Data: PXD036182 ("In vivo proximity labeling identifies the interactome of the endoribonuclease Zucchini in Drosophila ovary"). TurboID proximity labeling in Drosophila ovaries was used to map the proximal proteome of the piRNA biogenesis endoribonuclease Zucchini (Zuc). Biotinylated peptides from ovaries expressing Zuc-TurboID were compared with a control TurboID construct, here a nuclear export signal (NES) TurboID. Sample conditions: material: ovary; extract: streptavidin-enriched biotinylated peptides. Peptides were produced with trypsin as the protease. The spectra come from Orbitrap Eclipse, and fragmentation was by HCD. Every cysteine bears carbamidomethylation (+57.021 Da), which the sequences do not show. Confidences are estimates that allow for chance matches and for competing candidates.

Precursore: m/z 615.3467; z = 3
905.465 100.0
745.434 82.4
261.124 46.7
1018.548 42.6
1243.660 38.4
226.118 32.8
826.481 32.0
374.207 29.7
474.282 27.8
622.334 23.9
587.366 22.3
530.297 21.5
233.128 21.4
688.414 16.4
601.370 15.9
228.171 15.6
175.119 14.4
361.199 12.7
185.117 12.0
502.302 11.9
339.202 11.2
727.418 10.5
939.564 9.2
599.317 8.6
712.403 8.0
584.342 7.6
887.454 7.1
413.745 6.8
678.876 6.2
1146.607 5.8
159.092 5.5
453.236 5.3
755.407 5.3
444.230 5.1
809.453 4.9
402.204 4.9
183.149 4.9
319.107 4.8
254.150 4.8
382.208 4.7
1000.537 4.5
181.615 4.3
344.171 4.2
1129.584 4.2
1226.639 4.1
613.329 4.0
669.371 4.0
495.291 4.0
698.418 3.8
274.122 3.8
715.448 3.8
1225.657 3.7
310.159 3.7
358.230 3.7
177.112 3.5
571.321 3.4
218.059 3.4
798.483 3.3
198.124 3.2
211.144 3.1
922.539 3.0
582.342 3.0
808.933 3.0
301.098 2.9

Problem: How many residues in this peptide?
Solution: 15 residues in total.

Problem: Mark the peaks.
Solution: y_7 905.465 | y_6 745.434 | internal PY 261.124 | y_8 1018.548 | y_10 1243.660 | internal PQ 226.118 | b_7 826.481 | internal PYL 374.207 | y_3 474.282 | y_10 2+ 622.334 | y_4 587.366 | internal PY-CO 233.128 | y_5 688.414 | b_5 601.370 | b_2 228.171 | y_1 175.119 | y_2 361.199 | internal KPYL 502.302 | internal LPQ 339.202 | y_6-H2O 727.418 | b_8 939.564 | internal PYLPQ 599.317 | internal PYLPQI 712.403 | b_5-NH3 584.342 | y_7-H2O 887.454 | b_7 2+ 413.745 | y_11 2+ 678.876 | y_9 1146.607 | immonium W 159.092 | y_7 2+ 453.236 | y_7-H2O 2+ 444.230 | b_7-NH3 809.453 | internal CGT 319.107 | y_8-H2O 1000.537 | y_2-NH3 344.171 | y_9-NH3 1129.584 | y_10-NH3 1226.639 | y_10-H2O 2+ 613.329 | b_6 698.418 | internal IC 274.122 | y_10-H2O 1225.657 | internal CG 218.059 | a_7 798.483 | internal PQ-CO 198.124 | b_2-NH3 211.144 | b_8-NH3 922.539 | y_13 2+ 808.933 | internal CGT-H2O 301.098

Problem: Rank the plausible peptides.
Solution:
- VKPYLPQICGTILWR (near certain)

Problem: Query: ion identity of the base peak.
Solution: m/z 905.465: y_7, the last 7 residues (CGTILWR), charge 1+.

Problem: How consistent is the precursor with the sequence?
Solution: Theory gives m/z 615.3466; the error is then +0.2 ppm.

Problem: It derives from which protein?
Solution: Splicing factor 3B subunit 1 (Sf3b1, Q9VPR5), residues 961 to 975; the same sequence is also encoded elsewhere (other genes: 1).

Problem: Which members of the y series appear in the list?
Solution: y1, y2, y3, y4, y5, y6, y7, y8, y9, y10, y11 and y13.